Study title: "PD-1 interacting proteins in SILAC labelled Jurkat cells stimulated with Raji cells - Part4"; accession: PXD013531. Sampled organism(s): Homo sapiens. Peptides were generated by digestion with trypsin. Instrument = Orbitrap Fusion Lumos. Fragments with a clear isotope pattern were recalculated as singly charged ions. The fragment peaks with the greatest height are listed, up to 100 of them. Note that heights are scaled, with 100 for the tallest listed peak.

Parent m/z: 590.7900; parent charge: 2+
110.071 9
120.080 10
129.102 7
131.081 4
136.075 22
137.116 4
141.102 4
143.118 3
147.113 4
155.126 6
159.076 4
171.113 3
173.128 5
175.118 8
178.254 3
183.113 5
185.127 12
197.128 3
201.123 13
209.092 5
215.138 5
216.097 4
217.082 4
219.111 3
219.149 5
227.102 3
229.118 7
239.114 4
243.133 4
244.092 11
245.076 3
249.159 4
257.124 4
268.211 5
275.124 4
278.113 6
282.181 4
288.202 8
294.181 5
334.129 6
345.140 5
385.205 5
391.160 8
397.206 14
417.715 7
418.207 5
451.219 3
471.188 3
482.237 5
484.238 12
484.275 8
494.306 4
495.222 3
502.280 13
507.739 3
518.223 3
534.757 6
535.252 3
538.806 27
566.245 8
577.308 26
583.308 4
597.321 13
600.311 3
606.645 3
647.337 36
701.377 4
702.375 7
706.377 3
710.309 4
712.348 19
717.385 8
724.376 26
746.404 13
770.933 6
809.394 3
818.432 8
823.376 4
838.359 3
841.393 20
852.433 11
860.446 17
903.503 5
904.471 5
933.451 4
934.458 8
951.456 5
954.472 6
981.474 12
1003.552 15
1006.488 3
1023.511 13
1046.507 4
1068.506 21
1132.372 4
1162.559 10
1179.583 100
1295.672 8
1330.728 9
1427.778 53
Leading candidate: EPIEDLSPDR[Label:13C(6)15N(4)] (90%)
Modifications: a heavy SILAC label on R10
Elemental formula: C43[13C]6H79N9[15N]4O20
Monoisotopic mass: 1179.5647 Da
Share of listed intensity explained: 13%
Neutral mass: 1179.565 Da
Residues whose order the peaks leave open: E1-P2, P8-D9
Peaks accounted for:
185.127	y1
397.206	y3
484.238	y4
597.321	y5
712.348	y6
841.393	y7
954.472	y8
227.102	b2
823.376	y7-H2O
209.092	b2-H2O
451.219	b4-H2O
566.245	b5-H2O